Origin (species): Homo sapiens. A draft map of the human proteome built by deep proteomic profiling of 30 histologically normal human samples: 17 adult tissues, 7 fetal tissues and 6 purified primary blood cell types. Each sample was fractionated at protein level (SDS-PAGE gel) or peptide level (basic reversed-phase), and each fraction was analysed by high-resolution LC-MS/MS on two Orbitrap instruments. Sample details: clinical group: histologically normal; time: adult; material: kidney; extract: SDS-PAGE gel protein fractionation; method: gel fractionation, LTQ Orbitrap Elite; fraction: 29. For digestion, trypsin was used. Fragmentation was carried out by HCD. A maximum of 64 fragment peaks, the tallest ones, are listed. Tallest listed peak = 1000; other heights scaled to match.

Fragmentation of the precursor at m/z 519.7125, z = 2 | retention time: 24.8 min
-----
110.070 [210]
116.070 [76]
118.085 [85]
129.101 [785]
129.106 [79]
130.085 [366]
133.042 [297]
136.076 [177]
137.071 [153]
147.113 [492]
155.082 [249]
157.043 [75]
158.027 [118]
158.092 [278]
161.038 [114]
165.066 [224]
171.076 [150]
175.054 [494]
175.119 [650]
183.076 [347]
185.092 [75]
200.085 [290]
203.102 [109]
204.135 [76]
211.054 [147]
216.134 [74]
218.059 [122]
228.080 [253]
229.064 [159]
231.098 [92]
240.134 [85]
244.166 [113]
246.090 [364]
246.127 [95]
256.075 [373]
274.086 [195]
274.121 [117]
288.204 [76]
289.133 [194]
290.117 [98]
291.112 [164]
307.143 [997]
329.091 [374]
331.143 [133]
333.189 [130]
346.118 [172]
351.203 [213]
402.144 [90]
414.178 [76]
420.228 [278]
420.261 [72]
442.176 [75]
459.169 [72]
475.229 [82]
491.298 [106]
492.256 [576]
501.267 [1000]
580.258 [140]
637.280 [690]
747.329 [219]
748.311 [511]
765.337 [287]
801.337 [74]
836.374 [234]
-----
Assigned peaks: y1-H2O (129.101); y1-NH3 (130.085); imm C(cam) (133.042); y1 (147.113); a1 (175.054); a2 (246.090); b2-H2O (256.075); b2 (274.086); y2-H2O (289.133); y2-NH3 (290.117); y2 (307.143); internal-GC(cam)I (331.143); internal-QGC(cam) (346.118); b3 (402.144); y3 (420.228); b4 (459.169); y4 (580.258); y5 (637.280); y6-NH3 (748.311); y6 (765.337); y7 (836.374)
Sequence: (ac)-C(cam)AQGC(cam)IC(cam)K
Assignment confidence: 99%
Close rivals: none
Modified residues: acetylation on the N-terminus, carbamidomethylation on C1, carbamidomethylation on C5 and carbamidomethylation on C7
Elemental formula: C39H67N13O14S3
Monoisotopic mass: 1037.4093 Da
Precursor error: +1.1 ppm
Intensity explained: 47%
Bond coverage: 7 of 7
Neutral mass: 1037.410 Da